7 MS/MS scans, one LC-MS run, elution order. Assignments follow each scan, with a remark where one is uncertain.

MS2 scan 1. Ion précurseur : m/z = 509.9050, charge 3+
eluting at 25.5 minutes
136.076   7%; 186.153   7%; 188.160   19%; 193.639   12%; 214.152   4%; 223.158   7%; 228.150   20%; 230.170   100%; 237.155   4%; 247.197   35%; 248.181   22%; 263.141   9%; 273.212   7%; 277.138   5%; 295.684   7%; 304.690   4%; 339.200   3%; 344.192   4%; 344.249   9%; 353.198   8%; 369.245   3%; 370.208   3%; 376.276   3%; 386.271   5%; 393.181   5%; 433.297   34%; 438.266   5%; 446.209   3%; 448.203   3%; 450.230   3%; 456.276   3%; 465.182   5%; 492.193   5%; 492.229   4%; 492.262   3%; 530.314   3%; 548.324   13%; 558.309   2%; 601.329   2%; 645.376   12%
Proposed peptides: {"(+229.16)-RS(+79.97)YS(+79.97)PDGK(+229.16)": "70%", "(+229.16)-RSY(+79.97)S(+79.97)PDGK(+229.16)": "20%", "(+229.16)-RS(+79.97)Y(+79.97)SPDGK(+229.16)": "10%"}
Protein: Matrin-3 (MATR3, P43243)
Fragment ions (best match):
136.076   7% [Imm-Y]; 186.153   7% [unknown]; 188.160   19% [unknown]; 193.639   12% [b1(2+)]; 214.152   4% [unknown]; 223.158   7% [unknown]; 228.150   20% [b2-H3PO4(2+)]; 230.170   100% [whole tag]; 237.155   4% [unknown]; 247.197   35% [unknown]; 248.181   22% [unknown]; 263.141   9% [unknown]; 273.212   7% [unknown]; 277.138   5% [b2(2+)]; 295.684   7% [unknown]; 304.690   4% [unknown]; 339.200   3% [unknown]; 344.192   4% [unknown]; 344.249   9% [unknown]; 353.198   8% [unknown]; 369.245   3% [unknown]; 370.208   3% [unknown]; 376.276   3% [y1]; 386.271   5% [b1]; 393.181   5% [b4-H3PO4(2+)]; 433.297   34% [y2]; 438.266   5% [unknown]; 446.209   3% [unknown]; 448.203   3% [unknown]; 450.230   3% [unknown]; 456.276   3% [unknown]; 465.182   5% [unknown]; 492.193   5% [unknown]; 492.229   4% [unknown]; 492.262   3% [unknown]; 530.314   3% [y3-H2O]; 548.324   13% [y3]; 558.309   2% [unknown]; 601.329   2% [unknown]; 645.376   12% [y4]

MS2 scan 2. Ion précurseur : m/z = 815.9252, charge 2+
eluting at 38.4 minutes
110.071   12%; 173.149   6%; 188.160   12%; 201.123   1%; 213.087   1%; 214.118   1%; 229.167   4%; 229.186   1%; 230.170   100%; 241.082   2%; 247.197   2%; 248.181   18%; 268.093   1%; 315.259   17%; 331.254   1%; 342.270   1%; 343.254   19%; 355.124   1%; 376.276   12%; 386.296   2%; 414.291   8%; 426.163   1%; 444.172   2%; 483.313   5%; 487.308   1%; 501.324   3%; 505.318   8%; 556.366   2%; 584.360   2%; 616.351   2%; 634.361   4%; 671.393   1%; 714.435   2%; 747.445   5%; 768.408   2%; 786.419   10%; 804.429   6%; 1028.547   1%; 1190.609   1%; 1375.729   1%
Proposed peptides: {"(+229.16)-LASTS(+79.97)DIEEK(+229.16)": "40%", "(+229.16)-LAST(+79.97)SDIEEK(+229.16)": "35%", "(+229.16)-LAS(+79.97)TSDIEEK(+229.16)": "10%"}
Protein: Protein phosphatase 1 regulatory subunit 12A (PPP1R12A, O14974)
Fragment ions (best match):
110.071   12% [unknown]; 173.149   6% [unknown]; 188.160   12% [unknown]; 201.123   1% [unknown]; 213.087   1% [unknown]; 214.118   1% [unknown]; 229.167   4% [unknown]; 229.186   1% [unknown]; 230.170   100% [whole tag]; 241.082   2% [unknown]; 247.197   2% [unknown]; 248.181   18% [unknown]; 268.093   1% [unknown]; 315.259   17% [a1]; 331.254   1% [unknown]; 342.270   1% [unknown]; 343.254   19% [b1]; 355.124   1% [unknown]; 376.276   12% [y1]; 386.296   2% [a2]; 414.291   8% [b2]; 426.163   1% [unknown]; 444.172   2% [unknown]; 483.313   5% [b3-H2O]; 487.308   1% [y2-H2O]; 501.324   3% [b3]; 505.318   8% [y2]; 556.366   2% [unknown]; 584.360   2% [b4-H2O]; 616.351   2% [y3-H2O]; 634.361   4% [y3]; 671.393   1% [b5-H3PO4]; 714.435   2% [unknown]; 747.445   5% [y4]; 768.408   2% [unknown]; 786.419   10% [b6-H3PO4]; 804.429   6% [unknown]; 1028.547   1% [b8-H3PO4]; 1190.609   1% [y9-H3PO4]; 1375.729   1% [unknown]

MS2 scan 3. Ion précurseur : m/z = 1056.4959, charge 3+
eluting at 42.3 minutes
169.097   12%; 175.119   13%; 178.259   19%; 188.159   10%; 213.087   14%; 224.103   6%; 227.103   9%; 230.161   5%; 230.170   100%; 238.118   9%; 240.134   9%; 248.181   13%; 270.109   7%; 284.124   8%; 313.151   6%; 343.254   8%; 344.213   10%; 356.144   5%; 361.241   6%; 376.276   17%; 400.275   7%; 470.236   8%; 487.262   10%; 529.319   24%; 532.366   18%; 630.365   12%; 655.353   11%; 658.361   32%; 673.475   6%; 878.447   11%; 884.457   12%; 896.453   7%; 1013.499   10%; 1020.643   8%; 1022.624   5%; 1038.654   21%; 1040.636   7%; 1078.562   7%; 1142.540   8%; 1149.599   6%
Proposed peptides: {"(+229.16)-LGEEPEEEAQGPDAPAAASLPGS(+79.97)PAPSQR": "50%", "(+229.16)-LGEEPEEEAQGPDAPAAAS(+79.97)LPGSPAPSQR": "40%"}
Protein: Formin-2 (FMN2, Q9NZ56)
Fragment ions (best match):
169.097   12% [unknown]; 175.119   13% [y1]; 178.259   19% [unknown]; 188.159   10% [unknown]; 213.087   14% [unknown]; 224.103   6% [unknown]; 227.103   9% [unknown]; 230.161   5% [unknown]; 230.170   100% [whole tag]; 238.118   9% [unknown]; 240.134   9% [internal-APA]; 248.181   13% [unknown]; 270.109   7% [internal-GPD]; 284.124   8% [internal-PDA]; 313.151   6% [internal-PSQ]; 343.254   8% [b1]; 344.213   10% [unknown]; 356.144   5% [internal-EEP]; 361.241   6% [unknown]; 376.276   17% [unknown]; 400.275   7% [b2]; 470.236   8% [y4-NH3]; 487.262   10% [y4]; 529.319   24% [b3]; 532.366   18% [unknown]; 630.365   12% [a4]; 655.353   11% [y6]; 658.361   32% [b4]; 673.475   6% [unknown]; 878.447   11% [y9-H3PO4]; 884.457   12% [b6]; 896.453   7% [unknown]; 1013.499   10% [b7]; 1020.643   8% [unknown]; 1022.624   5% [unknown]; 1038.654   21% [unknown]; 1040.636   7% [unknown]; 1078.562   7% [y11-H3PO4]; 1142.540   8% [b8]; 1149.599   6% [y12-H3PO4]

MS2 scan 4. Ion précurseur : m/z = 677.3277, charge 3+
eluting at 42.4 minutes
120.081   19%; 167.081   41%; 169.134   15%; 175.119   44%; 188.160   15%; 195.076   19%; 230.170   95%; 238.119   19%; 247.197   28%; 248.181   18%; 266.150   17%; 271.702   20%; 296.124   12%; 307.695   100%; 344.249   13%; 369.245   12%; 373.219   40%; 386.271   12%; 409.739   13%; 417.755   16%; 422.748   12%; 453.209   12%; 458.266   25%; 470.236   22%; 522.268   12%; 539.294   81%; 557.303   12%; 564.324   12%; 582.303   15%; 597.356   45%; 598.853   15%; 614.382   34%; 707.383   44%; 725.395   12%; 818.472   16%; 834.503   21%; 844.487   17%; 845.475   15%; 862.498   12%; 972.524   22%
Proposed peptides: {"(+229.16)-RIDFTPVS(+79.97)PAPS(+79.97)PTR": "90%", "(+229.16)-RIDFT(+79.97)PVSPAPS(+79.97)PTR": "5%"}
Protein: PABIR family member 2 (PABIR2, Q7Z309)
Fragment ions (best match):
120.081   19% [Imm-F]; 167.081   41% [unknown]; 169.134   15% [unknown]; 175.119   44% [y1]; 188.160   15% [unknown]; 195.076   19% [unknown]; 230.170   95% [whole tag]; 238.119   19% [unknown]; 247.197   28% [unknown]; 248.181   18% [unknown]; 266.150   17% [internal-PAP]; 271.702   20% [unknown]; 296.124   12% [unknown]; 307.695   100% [b3(2+)]; 344.249   13% [unknown]; 369.245   12% [unknown]; 373.219   40% [y3]; 386.271   12% [b1]; 409.739   13% [unknown]; 417.755   16% [unknown]; 422.748   12% [b5-H2O(2+)]; 453.209   12% [unknown]; 458.266   25% [unknown]; 470.236   22% [unknown]; 522.268   12% [unknown]; 539.294   81% [y5-H3PO4]; 557.303   12% [unknown]; 564.324   12% [b8-H3PO4(2+)]; 582.303   15% [unknown]; 597.356   45% [b3-NH3]; 598.853   15% [unknown]; 614.382   34% [b3]; 707.383   44% [y7-H3PO4]; 725.395   12% [unknown]; 818.472   16% [unknown]; 834.503   21% [a5]; 844.487   17% [b5-H2O]; 845.475   15% [b5-NH3]; 862.498   12% [b5]; 972.524   22% [unknown]

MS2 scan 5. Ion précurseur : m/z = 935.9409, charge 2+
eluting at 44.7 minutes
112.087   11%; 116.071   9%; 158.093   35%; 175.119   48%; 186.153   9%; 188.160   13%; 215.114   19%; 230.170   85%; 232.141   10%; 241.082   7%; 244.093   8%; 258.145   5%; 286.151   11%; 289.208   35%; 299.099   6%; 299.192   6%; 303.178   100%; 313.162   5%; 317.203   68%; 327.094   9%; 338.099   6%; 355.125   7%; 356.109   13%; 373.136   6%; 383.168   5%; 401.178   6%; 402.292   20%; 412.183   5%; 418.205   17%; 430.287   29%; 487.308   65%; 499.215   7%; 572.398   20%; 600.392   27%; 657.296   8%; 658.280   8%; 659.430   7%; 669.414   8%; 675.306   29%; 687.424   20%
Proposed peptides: {"(+229.16)-SLGLSLS(+79.97)GGDQEDAGR": "95%"}
Protein: N-acetyl-D-glucosamine kinase (NAGK, Q9UJ70)
Fragment ions:
112.087   11% [Imm-R-NH3]; 116.071   9% [unknown]; 158.093   35% [y1-NH3]; 175.119   48% [y1]; 186.153   9% [unknown]; 188.160   13% [unknown]; 215.114   19% [y2-NH3]; 230.170   85% [whole tag]; 232.141   10% [y2]; 241.082   7% [unknown]; 244.093   8% [internal-DQ]; 258.145   5% [internal-GLS]; 286.151   11% [y3-NH3]; 289.208   35% [a1]; 299.099   6% [unknown]; 299.192   6% [unknown]; 303.178   100% [y3]; 313.162   5% [unknown]; 317.203   68% [b1]; 327.094   9% [unknown]; 338.099   6% [unknown]; 355.125   7% [internal-DQE-H2O]; 356.109   13% [unknown]; 373.136   6% [internal-DQE]; 383.168   5% [unknown]; 401.178   6% [y4-NH3]; 402.292   20% [a2]; 412.183   5% [unknown]; 418.205   17% [y4]; 430.287   29% [b2]; 487.308   65% [b3]; 499.215   7% [unknown]; 572.398   20% [a4]; 600.392   27% [b4]; 657.296   8% [y6-H2O]; 658.280   8% [y6-NH3]; 659.430   7% [a5]; 669.414   8% [b5-H2O]; 675.306   29% [y6]; 687.424   20% [b5]

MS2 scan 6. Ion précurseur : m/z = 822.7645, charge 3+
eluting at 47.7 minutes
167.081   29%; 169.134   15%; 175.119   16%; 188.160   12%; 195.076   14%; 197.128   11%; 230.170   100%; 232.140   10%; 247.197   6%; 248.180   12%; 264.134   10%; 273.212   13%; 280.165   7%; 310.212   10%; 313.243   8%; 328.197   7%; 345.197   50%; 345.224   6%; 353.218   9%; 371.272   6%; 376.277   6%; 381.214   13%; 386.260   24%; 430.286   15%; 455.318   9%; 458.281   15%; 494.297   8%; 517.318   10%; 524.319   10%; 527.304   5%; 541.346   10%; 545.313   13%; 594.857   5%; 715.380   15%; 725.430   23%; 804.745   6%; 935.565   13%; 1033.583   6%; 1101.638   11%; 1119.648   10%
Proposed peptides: {"(+229.16)-DLSTS(+79.97)PK(+229.16)PS(+79.97)PIPSPVLGR": "80%", "(+229.16)-DLST(+79.97)SPK(+229.16)PS(+79.97)PIPSPVLGR": "10%"}
Protein: EH domain-binding protein 1 (EHBP1, Q8NDI1)
Fragment ions (best match):
167.081   29% [unknown]; 169.134   15% [unknown]; 175.119   16% [y1]; 188.160   12% [unknown]; 195.076   14% [unknown]; 197.128   11% [unknown]; 230.170   100% [whole tag]; 232.140   10% [y2]; 247.197   6% [unknown]; 248.180   12% [unknown]; 264.134   10% [unknown]; 273.212   13% [unknown]; 280.165   7% [unknown]; 310.212   10% [internal-PVL]; 313.243   8% [unknown]; 328.197   7% [y3-NH3]; 345.197   50% [b1]; 345.224   6% [y3]; 353.218   9% [unknown]; 371.272   6% [unknown]; 376.277   6% [unknown]; 381.214   13% [internal-PSPV]; 386.260   24% [unknown]; 430.286   15% [a2]; 455.318   9% [unknown]; 458.281   15% [b2]; 494.297   8% [internal-PSPVL]; 517.318   10% [a3]; 524.319   10% [y5-NH3]; 527.304   5% [b3-H2O]; 541.346   10% [y5]; 545.313   13% [b3]; 594.857   5% [unknown]; 715.380   15% [b5-H3PO4]; 725.430   23% [y7]; 804.745   6% [unknown]; 935.565   13% [y9]; 1033.583   6% [unknown]; 1101.638   11% [y11-H3PO4]; 1119.648   10% [unknown]

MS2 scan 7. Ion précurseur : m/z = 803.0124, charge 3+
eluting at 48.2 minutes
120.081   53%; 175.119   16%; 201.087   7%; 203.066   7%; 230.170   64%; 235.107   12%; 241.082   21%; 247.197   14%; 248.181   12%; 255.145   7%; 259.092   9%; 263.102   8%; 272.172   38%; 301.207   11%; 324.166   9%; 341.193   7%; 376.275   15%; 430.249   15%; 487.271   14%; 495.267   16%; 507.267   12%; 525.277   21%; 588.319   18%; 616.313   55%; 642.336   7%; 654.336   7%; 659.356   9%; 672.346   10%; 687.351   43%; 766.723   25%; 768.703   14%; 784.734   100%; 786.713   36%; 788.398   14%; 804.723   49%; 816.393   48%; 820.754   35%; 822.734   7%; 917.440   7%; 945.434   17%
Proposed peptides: {"(+229.16)-AEGEAEEESDFDVFPSS(+79.97)PR": "95%"}
Protein: Hsp90 co-chaperone Cdc37-like 1 (CDC37L1, Q7L3B6)
Fragment ions:
120.081   53% [Imm-F]; 175.119   16% [y1]; 201.087   7% [internal-EA]; 203.066   7% [internal-SD]; 230.170   64% [whole tag]; 235.107   12% [internal-DF-CO]; 241.082   21% [internal-EE-H2O]; 247.197   14% [unknown]; 248.181   12% [unknown]; 255.145   7% [y2-NH3]; 259.092   9% [internal-EE]; 263.102   8% [internal-DF]; 272.172   38% [y2]; 301.207   11% [b1]; 324.166   9% [unknown]; 341.193   7% [y3-H3PO4]; 376.275   15% [unknown]; 430.249   15% [b2]; 487.271   14% [b3]; 495.267   16% [unknown]; 507.267   12% [unknown]; 525.277   21% [y5-H3PO4]; 588.319   18% [a4]; 616.313   55% [b4]; 642.336   7% [unknown]; 654.336   7% [unknown]; 659.356   9% [a5]; 672.346   10% [y6-H3PO4]; 687.351   43% [b5]; 766.723   25% [unknown]; 768.703   14% [unknown]; 784.734   100% [unknown]; 786.713   36% [unknown]; 788.398   14% [a6]; 804.723   49% [unknown]; 816.393   48% [b6]; 820.754   35% [unknown]; 822.734   7% [unknown]; 917.440   7% [a7]; 945.434   17% [b7]

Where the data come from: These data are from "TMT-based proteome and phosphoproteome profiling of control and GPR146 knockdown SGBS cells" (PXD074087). Species sampled: Homo sapiens. Experimental condition: strain: SGBS; material: preadipocyte cells; extract: TiO2-enriched phosphopeptides; multiplexed conditions: control and GPR146 knockdown, 3 replicates each. Peptides were generated by digestion with trypsin. Fragmentation: HCD; instrument: Orbitrap Fusion Lumos.